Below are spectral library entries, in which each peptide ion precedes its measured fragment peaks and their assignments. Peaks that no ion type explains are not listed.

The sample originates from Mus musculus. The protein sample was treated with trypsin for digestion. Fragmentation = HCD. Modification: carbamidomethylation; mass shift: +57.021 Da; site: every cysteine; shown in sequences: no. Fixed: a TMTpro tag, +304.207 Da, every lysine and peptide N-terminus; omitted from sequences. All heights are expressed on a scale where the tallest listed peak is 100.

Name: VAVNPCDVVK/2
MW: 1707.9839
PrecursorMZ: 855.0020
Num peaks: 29
305.215 24 cleaved tag
373.118 11 int PCD
376.288 22 a1
404.283 65 b1
451.321 76 y1
472.186 6 int PCDV
475.321 57 b2
546.395 8 a3
550.389 29 y2
571.255 5 int PCDVV
574.389 58 b3
649.458 34 y3
660.438 9 a4
688.432 87 b4
764.484 12 y4
845.995 10 parent-H2O++
846.487 22 parent-NH3++
924.514 7 y5
945.516 4 b6
1003.561 4 y6-H2O
1021.568 100 y6
1060.542 36 b7
1117.596 4 y7-H2O
1118.581 5 y7-NH3
1135.611 49 y7
1159.611 23 b8
1234.682 15 y8
1258.681 30 b9
1305.719 37 y9
Est. probability: 0.99